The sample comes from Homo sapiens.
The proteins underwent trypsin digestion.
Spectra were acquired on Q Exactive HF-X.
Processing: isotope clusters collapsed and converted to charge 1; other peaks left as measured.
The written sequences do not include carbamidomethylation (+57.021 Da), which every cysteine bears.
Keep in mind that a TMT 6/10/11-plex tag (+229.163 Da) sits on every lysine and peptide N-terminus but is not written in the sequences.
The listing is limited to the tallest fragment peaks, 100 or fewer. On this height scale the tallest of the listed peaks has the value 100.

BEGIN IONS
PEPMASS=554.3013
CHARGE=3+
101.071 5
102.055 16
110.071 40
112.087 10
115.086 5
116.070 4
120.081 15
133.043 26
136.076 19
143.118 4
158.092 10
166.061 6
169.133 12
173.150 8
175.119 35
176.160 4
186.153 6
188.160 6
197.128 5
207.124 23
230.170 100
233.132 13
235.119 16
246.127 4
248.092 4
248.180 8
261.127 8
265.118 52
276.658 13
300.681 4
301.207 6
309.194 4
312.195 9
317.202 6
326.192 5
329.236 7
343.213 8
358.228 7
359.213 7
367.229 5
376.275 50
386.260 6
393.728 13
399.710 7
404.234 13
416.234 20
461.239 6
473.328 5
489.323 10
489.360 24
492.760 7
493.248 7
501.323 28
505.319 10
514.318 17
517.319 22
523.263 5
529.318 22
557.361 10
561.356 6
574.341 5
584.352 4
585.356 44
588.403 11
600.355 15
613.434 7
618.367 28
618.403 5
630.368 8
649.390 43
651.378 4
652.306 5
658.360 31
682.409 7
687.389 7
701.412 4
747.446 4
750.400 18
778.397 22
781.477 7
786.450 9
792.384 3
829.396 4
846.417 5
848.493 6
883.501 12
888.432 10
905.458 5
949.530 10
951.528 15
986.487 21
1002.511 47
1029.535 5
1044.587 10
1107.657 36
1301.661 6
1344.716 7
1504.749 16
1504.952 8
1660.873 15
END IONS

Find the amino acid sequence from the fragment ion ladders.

Converting the precursor at m/z 554.3013 (3+) to neutral mass gives 1659.882 Da.

In the y series, reading runs from the C-terminus and begins at water plus a proton (19.018):
y1 376.275: +357.257 = K(+229.16)
y2 489.360: +113.085 = L/I
y3 649.390: +160.030 = C(+57.02)
y4 786.450: +137.060 = H
y5 883.501: +97.051 = P
Subtracting the last y ion from MH+: 777.39 = residues left unassigned

b series, N-terminal residue first, counted from a proton (1.007):
b1 317.202: +316.195 = S with the terminal +229.16
b2 404.234: +87.032 = S
b3 517.319: +113.085 = L/I
b4 618.367: +101.048 = T
b5 778.397: +160.030 = C(+57.02)

The peptide that matches is SSLTCPHCLK, with a calculated mass of 1659.884 Da. Telling L from I takes more than these masses.

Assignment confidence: 0.99
Peak labels:
mz,ion
110.071,imm H
133.043,imm C(cam)
230.170,tag ion
317.202,b1
376.275,y1
393.728,y4 2+
404.234,b2
489.323,a3
489.360,y2
517.319,b3
600.355,b4-H2O
618.367,b4
649.390,y3
750.400,a5
778.397,b5
786.450,y4
883.501,y5